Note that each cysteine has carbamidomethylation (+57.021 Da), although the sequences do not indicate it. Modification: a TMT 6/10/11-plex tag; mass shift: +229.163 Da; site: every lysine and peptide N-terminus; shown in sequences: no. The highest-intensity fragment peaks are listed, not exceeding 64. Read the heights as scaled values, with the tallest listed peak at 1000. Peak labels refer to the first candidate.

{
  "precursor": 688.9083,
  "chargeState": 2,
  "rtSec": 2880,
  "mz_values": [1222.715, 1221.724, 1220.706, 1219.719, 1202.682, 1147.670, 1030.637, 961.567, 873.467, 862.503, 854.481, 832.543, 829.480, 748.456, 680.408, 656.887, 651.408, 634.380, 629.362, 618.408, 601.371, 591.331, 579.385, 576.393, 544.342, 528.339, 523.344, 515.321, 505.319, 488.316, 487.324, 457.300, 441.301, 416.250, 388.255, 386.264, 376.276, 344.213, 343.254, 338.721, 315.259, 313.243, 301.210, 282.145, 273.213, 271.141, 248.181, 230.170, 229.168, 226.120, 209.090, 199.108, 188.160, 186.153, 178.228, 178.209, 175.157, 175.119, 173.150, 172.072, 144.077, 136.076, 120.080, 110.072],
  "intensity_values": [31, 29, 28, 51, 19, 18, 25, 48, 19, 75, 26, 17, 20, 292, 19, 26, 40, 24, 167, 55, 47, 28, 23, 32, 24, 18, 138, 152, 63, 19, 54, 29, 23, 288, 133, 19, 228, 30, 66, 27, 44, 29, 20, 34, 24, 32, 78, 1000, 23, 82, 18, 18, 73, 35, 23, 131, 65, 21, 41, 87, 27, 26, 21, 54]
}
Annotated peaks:
y1: 376.276
y2: 523.344
y3: 651.408
y4: 748.456
y5: 862.503
y6: 961.567
b1: 416.250
b2: 515.321
b3: 629.362
b5: 854.481
y3-NH3: 634.380
a1: 388.255
a2: 487.324
a3: 601.371
F immonium: 120.080
tag ion: 230.170
Rank 1: WVNPQFK
Confidence: near certain
Runners-up: none
Mods: only the fixed ones
Formula: C61[13C]8H103N13[15N]2O14
Error: +0.2 ppm
Bond coverage: 6 of 6
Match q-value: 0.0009
Protein: Calpain-1 catalytic subunit (Capn1, O35350)
Residues: 392-398
Observed mass: 1375.802 Da
Order not shown by the fragments: none

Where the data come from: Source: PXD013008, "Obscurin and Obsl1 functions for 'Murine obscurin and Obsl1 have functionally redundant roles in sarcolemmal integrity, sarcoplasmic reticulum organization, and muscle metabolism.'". The sample was obtained from Mus musculus. Conditions of this sample: run type: fraction series; material: soleus muscle. The peptides come from proteins digested with trypsin. Which instrument and fragmentation? LTQ Orbitrap Elite and HCD.